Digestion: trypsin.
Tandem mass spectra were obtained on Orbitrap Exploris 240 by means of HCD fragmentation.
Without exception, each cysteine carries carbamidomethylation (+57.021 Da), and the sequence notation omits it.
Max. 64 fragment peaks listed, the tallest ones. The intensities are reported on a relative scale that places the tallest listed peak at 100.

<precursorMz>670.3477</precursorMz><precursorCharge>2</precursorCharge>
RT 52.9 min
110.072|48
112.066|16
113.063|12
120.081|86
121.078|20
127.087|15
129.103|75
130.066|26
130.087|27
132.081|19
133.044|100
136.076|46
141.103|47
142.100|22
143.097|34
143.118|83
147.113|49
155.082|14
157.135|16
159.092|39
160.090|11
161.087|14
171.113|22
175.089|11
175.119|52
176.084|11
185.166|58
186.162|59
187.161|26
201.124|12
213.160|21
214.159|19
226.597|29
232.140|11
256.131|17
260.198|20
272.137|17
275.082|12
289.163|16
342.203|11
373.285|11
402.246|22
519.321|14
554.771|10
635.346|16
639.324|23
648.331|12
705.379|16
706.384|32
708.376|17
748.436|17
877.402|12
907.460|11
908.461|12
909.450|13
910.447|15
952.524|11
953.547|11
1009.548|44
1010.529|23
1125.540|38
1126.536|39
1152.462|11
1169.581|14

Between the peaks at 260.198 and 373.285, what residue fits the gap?
A gap of 113.087 fits leucine or isoleucine (L/I), residue mass 113.084.

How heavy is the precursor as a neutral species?
Mass (neutral) 1338.681 Da, computed as (m/z − 1.00728) × 2.

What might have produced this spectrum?
- GLCGGFNNFIIK, probability 99%

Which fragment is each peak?
Imm-F (120.081), y1-H2O (129.103), y1-NH3 (130.087), Imm-C(cam) (133.044), a2 (143.118), y1 (147.113), b2 (171.113), y2 (260.198), internal-CGG (275.082), y3 (373.285), y6 (748.436), y8 (952.524), y9 (1009.548), y10 (1169.581)